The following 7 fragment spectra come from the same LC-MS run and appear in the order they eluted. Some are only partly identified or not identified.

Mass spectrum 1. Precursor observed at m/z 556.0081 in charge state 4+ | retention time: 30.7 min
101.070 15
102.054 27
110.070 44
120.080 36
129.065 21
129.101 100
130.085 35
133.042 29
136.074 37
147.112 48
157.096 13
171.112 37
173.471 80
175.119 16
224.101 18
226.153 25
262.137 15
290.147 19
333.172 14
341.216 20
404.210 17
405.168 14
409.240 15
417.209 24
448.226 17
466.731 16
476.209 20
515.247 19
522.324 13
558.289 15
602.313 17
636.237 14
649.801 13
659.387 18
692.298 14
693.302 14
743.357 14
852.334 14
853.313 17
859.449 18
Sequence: S(+79.97)PTHEKNTMGAQEAHIYVK
Probability correct: 0.70
Not ruled out: SPTHEKNT(+79.97)MGAQEAHIYVK (confidence 0.15); SPT(+79.97)HEKNTMGAQEAHIYVK (confidence 0.05)
These differ only in where the modification sits.
Ion assignments, assuming the first: 101.07 (imm(Q)), 102.05 (imm(E)), 110.07 (imm(H)), 129.10 (y1-H2O), 130.09 (y1-NH3), 136.07 (imm(Y)), 147.11 (y1), 409.24 (y3), 522.32 (y4), 558.29 (y10²⁺), 659.39 (y5), 692.30 (b18³⁺), 859.45 (y7)

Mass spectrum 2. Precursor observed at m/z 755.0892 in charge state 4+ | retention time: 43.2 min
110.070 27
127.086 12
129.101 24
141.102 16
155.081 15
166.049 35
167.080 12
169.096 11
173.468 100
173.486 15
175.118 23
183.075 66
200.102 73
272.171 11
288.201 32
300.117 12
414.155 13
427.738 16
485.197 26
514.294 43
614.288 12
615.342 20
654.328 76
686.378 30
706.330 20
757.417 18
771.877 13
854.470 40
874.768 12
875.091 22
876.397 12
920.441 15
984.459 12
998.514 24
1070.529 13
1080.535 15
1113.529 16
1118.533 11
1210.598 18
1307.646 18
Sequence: AQPSDNAPAKGNKS(+79.97)PS(+79.97)PPDGSPAATPEIR
Probability correct: 0.85
Ion assignments: 141.10 (internal AP-CO), 169.10 (internal AP), 175.12 (y1), 183.08 (b2-NH3), 200.10 (b2), 288.20 (y2), 300.12 (internal PSD), 427.74 (y8²⁺), 485.20 (internal PSDNA), 514.29 (y4), 615.34 (y5), 654.33 (y13²⁺), 686.38 (y6), 757.42 (y7), 854.47 (y8), 998.51 (y10), 1118.53 (y22-H3PO4²⁺), 1210.60 (y12), 1307.65 (y13)

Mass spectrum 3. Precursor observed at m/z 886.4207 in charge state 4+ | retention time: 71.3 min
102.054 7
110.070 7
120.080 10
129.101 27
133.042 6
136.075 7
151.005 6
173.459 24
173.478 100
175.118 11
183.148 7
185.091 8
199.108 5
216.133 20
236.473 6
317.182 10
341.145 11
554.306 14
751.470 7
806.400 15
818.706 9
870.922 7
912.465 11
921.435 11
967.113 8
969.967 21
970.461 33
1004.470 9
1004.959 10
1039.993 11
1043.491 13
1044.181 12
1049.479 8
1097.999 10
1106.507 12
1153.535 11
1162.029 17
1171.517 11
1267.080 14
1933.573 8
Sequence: SKTPPSNLSPIEDAS(+79.97)PTEELRQAAEMEELHR
Probability correct: 0.90
Ion assignments: 102.05 (imm(E)), 110.07 (imm(H)), 175.12 (y1), 199.11 (b2-NH3), 216.13 (b2), 317.18 (b3), 554.31 (y4), 806.40 (y13²⁺), 870.92 (y14²⁺), 912.47 (b9), 921.44 (y15²⁺), 969.97 (y16²⁺), 970.46 (y16²⁺ isotope), 1004.47 (y17-H3PO4²⁺), 1039.99 (y18-H3PO4²⁺), 1162.03 (y20-H3PO4²⁺), 1267.08 (y22-H3PO4²⁺)

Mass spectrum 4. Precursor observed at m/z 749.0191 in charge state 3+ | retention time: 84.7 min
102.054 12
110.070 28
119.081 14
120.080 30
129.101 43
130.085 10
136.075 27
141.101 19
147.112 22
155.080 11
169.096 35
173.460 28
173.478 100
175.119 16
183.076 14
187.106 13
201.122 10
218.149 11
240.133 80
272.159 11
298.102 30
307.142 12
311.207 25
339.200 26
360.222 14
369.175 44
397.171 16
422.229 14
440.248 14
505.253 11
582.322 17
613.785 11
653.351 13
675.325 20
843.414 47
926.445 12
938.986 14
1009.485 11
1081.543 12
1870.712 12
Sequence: (-17.03)-QADVPAAVTAAAATT(+79.97)PAAEDAAAK
Probability correct: 0.80
Ion assignments: 102.05 (imm(E)), 129.10 (y1-H2O), 130.09 (y1-NH3), 147.11 (y1), 155.08 (a2), 183.08 (b2), 201.12 (y2-NH3), 218.15 (y2), 240.13 (internal PAA), 272.16 (y3-NH3), 298.10 (b3), 339.20 (internal VPAA), 360.22 (y4), 369.18 (a4), 397.17 (b4), 440.25 (internal PAAVT), 675.33 (y7), 843.41 (y9), 926.45 (y10-H3PO4)

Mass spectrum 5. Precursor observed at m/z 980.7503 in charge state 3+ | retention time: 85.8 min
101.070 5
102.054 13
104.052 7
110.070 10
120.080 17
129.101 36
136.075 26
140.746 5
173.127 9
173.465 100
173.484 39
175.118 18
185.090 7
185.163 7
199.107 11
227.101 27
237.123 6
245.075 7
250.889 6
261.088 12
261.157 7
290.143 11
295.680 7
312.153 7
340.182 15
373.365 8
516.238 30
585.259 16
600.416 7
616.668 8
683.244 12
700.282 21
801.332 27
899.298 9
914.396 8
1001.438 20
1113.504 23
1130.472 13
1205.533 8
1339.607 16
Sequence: KTSLYFDEEPELEMESLTDS(+79.97)PEDR
Probability correct: 0.90
Ion assignments: 102.05 (imm(E)), 104.05 (imm(M)), 120.08 (imm(F)), 136.08 (imm(Y)), 175.12 (y1), 290.14 (y2), 340.18 (internal PEL), 516.24 (y4), 585.26 (y5-H3PO4), 683.24 (y5), 700.28 (y6-H3PO4), 801.33 (y13²⁺), 899.30 (y7), 1001.44 (y9-H3PO4), 1113.50 (b9), 1130.47 (y10-H3PO4), 1339.61 (b11)

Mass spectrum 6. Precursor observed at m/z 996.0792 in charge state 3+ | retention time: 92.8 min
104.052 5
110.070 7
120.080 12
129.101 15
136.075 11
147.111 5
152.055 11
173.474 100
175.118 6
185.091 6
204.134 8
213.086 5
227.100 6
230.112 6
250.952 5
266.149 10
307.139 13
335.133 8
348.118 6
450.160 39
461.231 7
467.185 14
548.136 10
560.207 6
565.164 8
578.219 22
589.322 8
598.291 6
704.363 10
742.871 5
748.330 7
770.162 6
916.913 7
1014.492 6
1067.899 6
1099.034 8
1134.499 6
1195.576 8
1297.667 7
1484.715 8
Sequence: QGS(+79.97)PDQVS(+79.97)PVSEMTSTSLYQDKQEGK
Probability correct: 0.85
Ion assignments: 104.05 (imm(M)), 129.10 (y1-H2O), 136.08 (imm(Y)), 147.11 (y1), 204.13 (y2), 348.12 (internal SEM), 461.23 (y4), 467.19 (b5-H3PO4), 548.14 (b5-NH3), 565.16 (b5), 589.32 (y5), 598.29 (y10²⁺), 704.36 (y6), 742.87 (y13²⁺), 1014.49 (y18²⁺), 1195.58 (y10), 1484.72 (y13)

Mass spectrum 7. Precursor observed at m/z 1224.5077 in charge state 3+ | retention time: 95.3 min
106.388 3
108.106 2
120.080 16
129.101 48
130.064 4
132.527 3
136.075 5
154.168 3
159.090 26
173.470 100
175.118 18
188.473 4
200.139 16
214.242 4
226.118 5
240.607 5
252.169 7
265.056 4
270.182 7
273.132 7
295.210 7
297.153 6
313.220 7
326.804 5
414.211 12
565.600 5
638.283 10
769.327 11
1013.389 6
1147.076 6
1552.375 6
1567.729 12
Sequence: AKLNWLSVDFNNWKDWEDDS(+79.97)DEDMSNFDR
Probability correct: 0.40
Not ruled out: AKLNWLS(+79.97)VDFNNWKDWEDDSDEDMSNFDR (confidence 0.20)
These differ only in where the modification sits.
Ion assignments, assuming the first: 120.08 (imm(F)), 159.09 (imm(W)), 175.12 (y1), 200.14 (b2), 295.21 (b3-H2O), 313.22 (b3), 414.21 (internal LNW), 638.28 (y5), 769.33 (y6), 1013.39 (y8)

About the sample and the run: The sample was sourced from Homo sapiens. Tissue lysis with protease/phosphatase inhibitors, DTT/iodoacetamide, trypsin digestion, desalting, TiO2 phosphopeptide enrichment; label-free LC-MS/MS on Orbitrap Fusion, MaxQuant analysis. Sample details: material: brain, frontal cortex; hemisphere: right; extract: TiO2 phosphopeptide enrichment. Protease for the digest: trypsin. Setup: Orbitrap Fusion, HCD.